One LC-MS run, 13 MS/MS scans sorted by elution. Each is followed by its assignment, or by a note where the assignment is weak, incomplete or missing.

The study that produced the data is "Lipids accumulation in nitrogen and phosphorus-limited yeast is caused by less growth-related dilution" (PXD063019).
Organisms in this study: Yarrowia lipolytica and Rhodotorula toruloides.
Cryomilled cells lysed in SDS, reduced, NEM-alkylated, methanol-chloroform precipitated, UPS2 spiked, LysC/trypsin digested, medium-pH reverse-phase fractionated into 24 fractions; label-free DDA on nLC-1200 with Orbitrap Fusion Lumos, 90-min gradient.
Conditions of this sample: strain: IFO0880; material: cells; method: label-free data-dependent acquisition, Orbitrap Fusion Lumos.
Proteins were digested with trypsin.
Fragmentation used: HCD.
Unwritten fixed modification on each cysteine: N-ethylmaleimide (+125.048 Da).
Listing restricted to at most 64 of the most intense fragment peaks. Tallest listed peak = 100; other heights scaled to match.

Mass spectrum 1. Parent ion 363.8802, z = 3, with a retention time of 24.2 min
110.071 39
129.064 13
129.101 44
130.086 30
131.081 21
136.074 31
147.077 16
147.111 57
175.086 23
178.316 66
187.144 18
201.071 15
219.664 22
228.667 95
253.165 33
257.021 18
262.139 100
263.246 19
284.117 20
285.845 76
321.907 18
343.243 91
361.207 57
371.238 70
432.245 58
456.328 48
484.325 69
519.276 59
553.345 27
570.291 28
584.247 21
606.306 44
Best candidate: IRTISSAVDK (99%)
Precursor mass error: -0.2 ppm
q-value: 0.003
Identified fragments:
ion	m/z
y1-H2O	129.101
y1-NH3	130.086
y1	147.111
b2-NH3	253.165
y2	262.139
a3	343.243
y3	361.207
b3	371.238
y4	432.245
a4	456.328
b4	484.325
y5	519.276
b5-H2O	553.345
y6	606.306

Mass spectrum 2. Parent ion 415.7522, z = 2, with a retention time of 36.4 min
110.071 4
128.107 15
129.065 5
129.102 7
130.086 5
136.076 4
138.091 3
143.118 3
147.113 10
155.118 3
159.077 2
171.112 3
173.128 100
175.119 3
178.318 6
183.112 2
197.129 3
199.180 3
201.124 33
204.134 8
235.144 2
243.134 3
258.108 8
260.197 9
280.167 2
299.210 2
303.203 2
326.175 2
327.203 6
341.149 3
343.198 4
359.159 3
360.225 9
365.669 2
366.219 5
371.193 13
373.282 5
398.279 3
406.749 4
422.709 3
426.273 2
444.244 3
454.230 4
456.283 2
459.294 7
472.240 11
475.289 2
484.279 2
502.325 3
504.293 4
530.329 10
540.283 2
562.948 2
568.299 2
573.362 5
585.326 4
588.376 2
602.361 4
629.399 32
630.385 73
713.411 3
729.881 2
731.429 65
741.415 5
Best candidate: VTGAELIK (98%)
Precursor mass error: -1.3 ppm
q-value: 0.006
Identified fragments:
ion	m/z
int. GA	129.065
y1-H2O	129.102
y1-NH3	130.086
y1	147.113
int. TG	159.077
a2	173.128
b2-H2O	183.112
b2	201.124
int. EL	243.134
int. GAE	258.108
y2	260.197
int. TGAE	359.159
y7^2+	366.219
int. GAEL	371.193
y3	373.282
parent-H2O^2+	406.749
y4	502.325
y5	573.362
y6	630.385
y7-H2O	713.411
y7	731.429

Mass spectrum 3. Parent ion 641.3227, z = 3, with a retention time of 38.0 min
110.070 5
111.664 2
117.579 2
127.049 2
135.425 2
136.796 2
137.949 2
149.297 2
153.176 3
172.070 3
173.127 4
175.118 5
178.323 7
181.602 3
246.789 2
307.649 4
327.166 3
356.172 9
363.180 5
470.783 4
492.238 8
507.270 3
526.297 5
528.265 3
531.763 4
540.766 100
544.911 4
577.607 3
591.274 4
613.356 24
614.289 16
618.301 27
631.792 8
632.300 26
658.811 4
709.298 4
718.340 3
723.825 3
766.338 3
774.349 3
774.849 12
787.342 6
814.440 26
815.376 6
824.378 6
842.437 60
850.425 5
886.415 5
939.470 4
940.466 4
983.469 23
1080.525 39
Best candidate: RTDSATPIPPVTHADGMR (90%)
Precursor mass error: -0.7 ppm
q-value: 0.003
Identified fragments:
ion	m/z
imm. H	110.070
y1	175.118
b6-H2O^2+	307.649
b7-H2O^2+	356.172
y3	363.180
y9^2+	492.238
y10-H2O^2+	531.763
y10^2+	540.766
b6-H2O	614.289
b6	632.300
y7	787.342
a8	814.440
y16-NH3^2+	824.378
b8	842.437
y8	886.415
y9	983.469
y10	1080.525

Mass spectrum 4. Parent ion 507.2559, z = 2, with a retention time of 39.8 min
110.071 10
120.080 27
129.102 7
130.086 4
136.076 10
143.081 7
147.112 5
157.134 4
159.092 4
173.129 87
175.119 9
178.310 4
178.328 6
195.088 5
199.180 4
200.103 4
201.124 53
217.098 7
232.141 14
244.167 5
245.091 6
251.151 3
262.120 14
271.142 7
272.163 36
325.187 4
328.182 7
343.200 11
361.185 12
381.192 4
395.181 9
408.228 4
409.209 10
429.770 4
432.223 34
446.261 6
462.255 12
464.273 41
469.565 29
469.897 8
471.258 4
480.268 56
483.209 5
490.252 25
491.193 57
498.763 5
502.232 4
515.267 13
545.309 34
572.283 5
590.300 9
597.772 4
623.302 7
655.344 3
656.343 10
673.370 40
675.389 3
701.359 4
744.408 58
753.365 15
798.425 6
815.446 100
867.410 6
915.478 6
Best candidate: none found

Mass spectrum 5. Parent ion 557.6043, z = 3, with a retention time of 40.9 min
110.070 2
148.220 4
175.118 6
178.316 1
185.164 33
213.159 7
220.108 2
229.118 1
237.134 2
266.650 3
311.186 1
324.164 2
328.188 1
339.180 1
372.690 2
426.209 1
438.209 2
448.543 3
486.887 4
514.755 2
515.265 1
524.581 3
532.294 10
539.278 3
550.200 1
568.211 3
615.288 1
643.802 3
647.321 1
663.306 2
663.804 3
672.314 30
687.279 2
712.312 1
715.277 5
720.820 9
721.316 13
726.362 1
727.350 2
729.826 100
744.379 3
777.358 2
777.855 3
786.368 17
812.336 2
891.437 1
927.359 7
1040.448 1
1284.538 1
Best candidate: no reliable match

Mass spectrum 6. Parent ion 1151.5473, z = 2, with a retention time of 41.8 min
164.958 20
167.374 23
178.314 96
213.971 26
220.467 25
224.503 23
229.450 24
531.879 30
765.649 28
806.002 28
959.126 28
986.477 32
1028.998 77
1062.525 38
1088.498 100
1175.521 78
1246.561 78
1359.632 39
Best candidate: ASSPGAASGSGLLASPSAGSDAGQGGGK (60%)
Identified fragments:
ion	m/z
y25^2+	1028.998
y13	1088.498
y14	1175.521
y15	1246.561
y16	1359.632

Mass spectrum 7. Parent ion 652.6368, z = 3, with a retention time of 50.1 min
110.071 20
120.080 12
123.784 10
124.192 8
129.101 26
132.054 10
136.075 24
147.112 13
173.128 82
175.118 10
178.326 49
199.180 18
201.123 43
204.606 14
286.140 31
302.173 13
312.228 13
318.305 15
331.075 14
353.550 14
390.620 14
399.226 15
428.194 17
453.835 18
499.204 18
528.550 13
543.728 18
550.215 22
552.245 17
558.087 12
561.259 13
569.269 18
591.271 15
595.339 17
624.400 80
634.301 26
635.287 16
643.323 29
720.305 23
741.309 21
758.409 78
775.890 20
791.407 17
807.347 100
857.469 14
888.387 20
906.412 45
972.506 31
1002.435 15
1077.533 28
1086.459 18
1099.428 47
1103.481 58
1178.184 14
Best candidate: SGHSSLGDDQDVYTYALK (90%)
Precursor mass error: -1.2 ppm
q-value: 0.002
Protein match: BY PROTMAP: gi|647402457|emb|CDR48713.1| RHTO0S19e03026g1_1 [Rhodosporidium toruloides] (FGENESH: predicted gene_13.257, A0A0K3CTL0)
Identified fragments:
ion	m/z
imm. H	110.071
y1-H2O	129.101
imm. Y	136.075
y1	147.112
int. LGD	286.140
b11^2+	550.215
b6	569.269
y5	595.339
b8	741.309
y6	758.409
y7	857.469
y16^2+	906.412
y8	972.506
b11	1099.428

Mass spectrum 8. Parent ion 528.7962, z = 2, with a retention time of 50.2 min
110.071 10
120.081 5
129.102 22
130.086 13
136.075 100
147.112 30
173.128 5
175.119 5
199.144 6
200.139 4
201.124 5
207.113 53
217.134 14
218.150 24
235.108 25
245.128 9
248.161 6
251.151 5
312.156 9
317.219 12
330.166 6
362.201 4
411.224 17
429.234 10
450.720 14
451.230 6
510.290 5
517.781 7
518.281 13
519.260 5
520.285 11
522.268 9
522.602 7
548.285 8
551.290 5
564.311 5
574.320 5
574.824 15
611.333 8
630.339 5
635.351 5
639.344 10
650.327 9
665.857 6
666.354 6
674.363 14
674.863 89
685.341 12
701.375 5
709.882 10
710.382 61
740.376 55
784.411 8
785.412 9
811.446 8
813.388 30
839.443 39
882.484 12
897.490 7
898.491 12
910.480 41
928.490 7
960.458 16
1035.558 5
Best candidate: RCLIEVAK (70%)
Identified fragments:
ion	m/z
y1-H2O	129.102
y1-NH3	130.086
y1	147.112
y2-H2O	200.139
y2-NH3	201.124
y2	218.150
y3	317.219
b6-H2O^2+	411.224
y4-NH3	429.234
parent-NH3^2+	520.285
b4	611.333
b5	740.376
a6	811.446
b6	839.443
a7	882.484
b7	910.480

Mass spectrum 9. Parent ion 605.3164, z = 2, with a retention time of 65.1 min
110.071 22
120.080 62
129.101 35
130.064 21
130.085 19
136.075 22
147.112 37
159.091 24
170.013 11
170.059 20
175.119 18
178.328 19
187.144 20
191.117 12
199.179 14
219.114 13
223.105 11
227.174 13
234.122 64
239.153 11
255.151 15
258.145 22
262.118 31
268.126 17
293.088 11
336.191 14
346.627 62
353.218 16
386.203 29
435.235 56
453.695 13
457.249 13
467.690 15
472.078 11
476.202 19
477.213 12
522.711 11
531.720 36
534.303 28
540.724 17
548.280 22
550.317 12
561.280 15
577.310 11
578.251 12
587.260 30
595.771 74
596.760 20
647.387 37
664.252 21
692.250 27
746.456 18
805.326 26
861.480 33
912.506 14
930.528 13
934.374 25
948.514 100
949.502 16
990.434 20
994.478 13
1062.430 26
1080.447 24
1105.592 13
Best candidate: NFSDVLVPYR (99%)
Precursor mass error: -0.6 ppm
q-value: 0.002
Identified fragments:
ion	m/z
imm. F	120.080
imm. Y	136.075
y1	175.119
a2	234.122
b2	262.118
y3	435.235
y4	534.303
y5	647.387
y6	746.456
y7	861.480
y8	948.514

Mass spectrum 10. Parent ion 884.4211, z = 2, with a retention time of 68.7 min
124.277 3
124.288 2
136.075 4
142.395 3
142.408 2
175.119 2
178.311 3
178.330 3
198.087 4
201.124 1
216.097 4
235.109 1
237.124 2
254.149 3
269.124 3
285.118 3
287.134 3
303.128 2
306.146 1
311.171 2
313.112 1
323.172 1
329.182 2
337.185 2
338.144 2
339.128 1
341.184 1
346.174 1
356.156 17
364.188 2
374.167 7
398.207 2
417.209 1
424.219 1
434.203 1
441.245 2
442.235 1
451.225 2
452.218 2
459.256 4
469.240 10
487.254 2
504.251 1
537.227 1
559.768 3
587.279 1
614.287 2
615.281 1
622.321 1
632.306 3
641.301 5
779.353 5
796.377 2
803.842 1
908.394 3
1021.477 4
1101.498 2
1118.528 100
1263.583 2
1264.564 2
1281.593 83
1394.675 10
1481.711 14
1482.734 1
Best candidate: none found

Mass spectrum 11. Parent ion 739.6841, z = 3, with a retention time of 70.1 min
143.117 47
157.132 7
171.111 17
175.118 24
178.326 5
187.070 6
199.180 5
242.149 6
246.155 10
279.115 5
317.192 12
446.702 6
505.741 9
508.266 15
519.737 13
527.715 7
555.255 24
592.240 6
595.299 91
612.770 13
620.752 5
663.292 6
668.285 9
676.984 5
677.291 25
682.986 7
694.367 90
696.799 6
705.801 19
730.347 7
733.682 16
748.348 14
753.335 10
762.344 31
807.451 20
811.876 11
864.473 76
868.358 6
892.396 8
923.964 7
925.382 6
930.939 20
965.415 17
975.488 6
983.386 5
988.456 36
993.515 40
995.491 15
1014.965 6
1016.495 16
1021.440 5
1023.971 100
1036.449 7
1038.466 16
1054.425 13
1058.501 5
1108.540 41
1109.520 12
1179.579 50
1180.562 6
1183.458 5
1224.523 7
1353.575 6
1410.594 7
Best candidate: unidentified

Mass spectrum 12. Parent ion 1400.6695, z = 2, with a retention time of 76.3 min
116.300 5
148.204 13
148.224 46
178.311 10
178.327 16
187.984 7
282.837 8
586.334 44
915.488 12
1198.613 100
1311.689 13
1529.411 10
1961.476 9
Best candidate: EVLSIMEGSGNDEQLPGEDLTPQSVR (60%)
Identified fragments:
ion	m/z
y5	586.334
y8	915.488
y11	1198.613
y12	1311.689

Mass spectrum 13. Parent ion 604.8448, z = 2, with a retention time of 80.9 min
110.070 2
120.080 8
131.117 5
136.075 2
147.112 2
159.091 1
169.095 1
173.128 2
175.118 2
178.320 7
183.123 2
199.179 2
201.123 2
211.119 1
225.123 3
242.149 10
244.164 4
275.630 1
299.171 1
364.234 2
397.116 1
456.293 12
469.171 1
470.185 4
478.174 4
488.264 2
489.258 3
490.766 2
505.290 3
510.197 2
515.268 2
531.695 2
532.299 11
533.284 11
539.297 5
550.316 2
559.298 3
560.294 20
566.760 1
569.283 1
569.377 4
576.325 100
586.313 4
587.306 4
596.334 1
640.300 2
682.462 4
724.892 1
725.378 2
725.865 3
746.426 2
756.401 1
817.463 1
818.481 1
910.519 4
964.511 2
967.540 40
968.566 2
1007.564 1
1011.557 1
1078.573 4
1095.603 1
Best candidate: LQGCLLPALR (98%)
Precursor mass error: +0.3 ppm
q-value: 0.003
Protein match: BY PROTMAP: gi|647394883|emb|CDR36117.1| RHTO0S01e14576g1_1 [Rhodosporidium toruloides] (FGENESH: predicted gene_1.206, A0A0K3C7C5)
Identified fragments:
ion	m/z
y1	175.118
b2-NH3	225.123
b2	242.149
b3	299.171
y4	456.293
b4-NH3	510.197
y5	569.377
parent-NH3^2+	596.334
y6	682.462
y7	910.519
y8	967.540
y9-NH3	1078.573
y9	1095.603